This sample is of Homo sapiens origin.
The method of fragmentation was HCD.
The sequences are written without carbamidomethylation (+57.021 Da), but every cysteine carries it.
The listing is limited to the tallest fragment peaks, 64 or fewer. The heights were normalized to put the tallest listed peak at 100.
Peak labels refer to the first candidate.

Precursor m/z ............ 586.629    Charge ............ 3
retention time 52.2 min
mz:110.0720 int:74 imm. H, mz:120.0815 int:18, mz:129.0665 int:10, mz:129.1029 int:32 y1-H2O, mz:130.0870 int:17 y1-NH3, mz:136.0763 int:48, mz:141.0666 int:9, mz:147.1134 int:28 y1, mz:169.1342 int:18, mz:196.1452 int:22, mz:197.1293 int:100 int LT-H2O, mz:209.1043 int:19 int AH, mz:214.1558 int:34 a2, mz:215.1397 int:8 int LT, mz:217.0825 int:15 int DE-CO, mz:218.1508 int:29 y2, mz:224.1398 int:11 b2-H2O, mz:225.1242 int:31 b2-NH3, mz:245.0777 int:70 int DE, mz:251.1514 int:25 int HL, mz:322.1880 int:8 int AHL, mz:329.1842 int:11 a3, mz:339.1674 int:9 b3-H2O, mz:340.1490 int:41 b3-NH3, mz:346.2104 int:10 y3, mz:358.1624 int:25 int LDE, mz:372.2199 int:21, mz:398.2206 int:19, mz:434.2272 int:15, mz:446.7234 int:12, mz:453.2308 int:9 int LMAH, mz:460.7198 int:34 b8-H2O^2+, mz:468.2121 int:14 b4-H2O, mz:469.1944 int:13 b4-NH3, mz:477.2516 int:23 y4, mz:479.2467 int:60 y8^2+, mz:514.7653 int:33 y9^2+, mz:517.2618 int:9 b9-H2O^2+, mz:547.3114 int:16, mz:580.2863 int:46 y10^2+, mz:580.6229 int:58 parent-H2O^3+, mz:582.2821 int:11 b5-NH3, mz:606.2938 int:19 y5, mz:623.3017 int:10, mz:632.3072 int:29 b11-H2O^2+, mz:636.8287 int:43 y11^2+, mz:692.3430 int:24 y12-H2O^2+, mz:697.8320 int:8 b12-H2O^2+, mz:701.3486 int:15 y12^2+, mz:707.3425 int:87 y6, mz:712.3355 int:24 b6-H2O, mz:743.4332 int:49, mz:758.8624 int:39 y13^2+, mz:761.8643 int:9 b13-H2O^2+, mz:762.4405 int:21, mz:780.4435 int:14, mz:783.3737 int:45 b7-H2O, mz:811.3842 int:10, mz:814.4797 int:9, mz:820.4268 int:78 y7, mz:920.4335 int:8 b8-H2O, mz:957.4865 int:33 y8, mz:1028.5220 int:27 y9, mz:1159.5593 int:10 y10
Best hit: QLDELMAHLTEMQAK - 0.99
PTMs: none
Elemental formula: C74H124N20O25S2
Theoretical neutral mass: 1756.8488 Da
Explained intensity: 81%
Protein match: Leupaxin (LPXN, O60711)
Residues: 92-106
Species: Homo sapiens
Precursor neutral mass: 1756.865 Da
Residues the ladder does not order: Q1-L2